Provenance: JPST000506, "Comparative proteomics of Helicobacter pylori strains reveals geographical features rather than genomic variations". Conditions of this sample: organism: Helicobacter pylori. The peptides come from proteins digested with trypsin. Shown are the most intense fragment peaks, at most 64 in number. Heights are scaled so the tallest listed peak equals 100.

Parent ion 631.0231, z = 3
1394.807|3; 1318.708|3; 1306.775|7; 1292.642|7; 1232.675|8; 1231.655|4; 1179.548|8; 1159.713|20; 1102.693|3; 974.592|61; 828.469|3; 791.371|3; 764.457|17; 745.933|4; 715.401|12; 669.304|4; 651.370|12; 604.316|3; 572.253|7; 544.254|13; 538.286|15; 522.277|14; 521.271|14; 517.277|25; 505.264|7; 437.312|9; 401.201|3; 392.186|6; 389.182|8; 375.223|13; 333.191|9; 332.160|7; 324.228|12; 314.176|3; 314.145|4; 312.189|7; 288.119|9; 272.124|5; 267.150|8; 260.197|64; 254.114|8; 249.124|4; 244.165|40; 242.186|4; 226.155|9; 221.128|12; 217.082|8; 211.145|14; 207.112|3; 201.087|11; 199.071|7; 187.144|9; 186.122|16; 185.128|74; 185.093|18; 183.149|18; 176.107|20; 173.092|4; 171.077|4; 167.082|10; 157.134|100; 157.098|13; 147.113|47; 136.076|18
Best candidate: LAESPSFGKPILLYDIK (confidence 0.99)
Modified residues: none
Chemical formula: C90H143N19O25
Theoretical neutral mass: 1890.0503 Da
Intensity explained: 77%
Order taken from the database: L1-A2, E3-S4, P5-S6, P10-I11
Identified fragments: 147.11 is y1, 260.20 is y2, 375.22 is y3, 538.29 is y4, 651.37 is y5, 764.46 is y6, 974.59 is y8, 1102.69 is y9, 1159.71 is y10, 1306.78 is y11, 745.93 is y13++, 185.13 is b2, 401.20 is b4, 242.19 is y2-H2O, 157.13 is a2, 157.10 is internal SP-CO, 167.08 is internal SP-H2O, 173.09 is internal AE-CO, 183.15 is internal PI-CO, 185.09 is internal SP, 186.12 is internal GK, 199.07 is internal ES-H2O, 201.09 is internal AE, 211.15 is internal PI, 217.08 is internal ES, 226.16 is internal KP, 254.11 is internal SPS-H2O, 272.12 is internal SPS, 288.12 is internal AES, 324.23 is internal PIL, 332.16 is internal PSF, 333.19 is internal FGK, 389.18 is internal PSFG, 437.31 is internal PILL, 505.26 is internal LLYD, 517.28 is internal PSFGK, 715.40 is internal PILLYD, 136.08 is Imm-Y